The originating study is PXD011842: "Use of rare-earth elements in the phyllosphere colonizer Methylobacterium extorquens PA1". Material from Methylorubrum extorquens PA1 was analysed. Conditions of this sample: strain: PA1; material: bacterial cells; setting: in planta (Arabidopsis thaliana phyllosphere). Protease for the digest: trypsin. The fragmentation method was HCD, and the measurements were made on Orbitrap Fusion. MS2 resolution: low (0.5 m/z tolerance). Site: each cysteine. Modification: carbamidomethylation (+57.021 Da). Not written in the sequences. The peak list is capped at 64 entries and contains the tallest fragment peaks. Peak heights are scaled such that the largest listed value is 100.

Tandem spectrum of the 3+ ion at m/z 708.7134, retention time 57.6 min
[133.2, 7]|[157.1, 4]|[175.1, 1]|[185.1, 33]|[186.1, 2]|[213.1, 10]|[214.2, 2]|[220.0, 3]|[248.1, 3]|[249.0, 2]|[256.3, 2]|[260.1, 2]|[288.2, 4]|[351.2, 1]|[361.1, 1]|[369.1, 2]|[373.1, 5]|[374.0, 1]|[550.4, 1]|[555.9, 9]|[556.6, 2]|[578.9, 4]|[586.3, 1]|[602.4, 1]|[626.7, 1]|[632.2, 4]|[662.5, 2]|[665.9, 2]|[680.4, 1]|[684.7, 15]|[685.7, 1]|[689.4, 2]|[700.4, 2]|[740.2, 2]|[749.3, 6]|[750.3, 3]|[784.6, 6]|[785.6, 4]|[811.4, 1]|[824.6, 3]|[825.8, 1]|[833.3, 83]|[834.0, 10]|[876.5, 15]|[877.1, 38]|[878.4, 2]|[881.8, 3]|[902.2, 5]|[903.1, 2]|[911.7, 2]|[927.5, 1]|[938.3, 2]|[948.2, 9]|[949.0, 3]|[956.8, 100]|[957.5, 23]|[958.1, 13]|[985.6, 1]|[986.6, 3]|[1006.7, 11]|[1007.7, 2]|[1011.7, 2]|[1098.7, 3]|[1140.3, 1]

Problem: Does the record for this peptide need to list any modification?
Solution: No, nothing to report.

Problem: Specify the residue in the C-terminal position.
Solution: That is arginine (R).

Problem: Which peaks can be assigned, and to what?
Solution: 288.2 y_2 | 1098.7 y_10 | 684.7 y_12^2+ | 784.6 y_14^2+ | 833.3 y_15^2+ | 555.9 y_15^3+ | 876.5 y_16^2+ | 956.8 y_17^2+ | 213.1 b_2 | 373.1 b_3 | 157.1 y_1-18 | 185.1 a_2 | 374.0 b_3 isotope

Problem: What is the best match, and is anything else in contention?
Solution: IVCSPAELRLPANTNAELR
Certainty: 99%

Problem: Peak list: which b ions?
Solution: b2 and b3.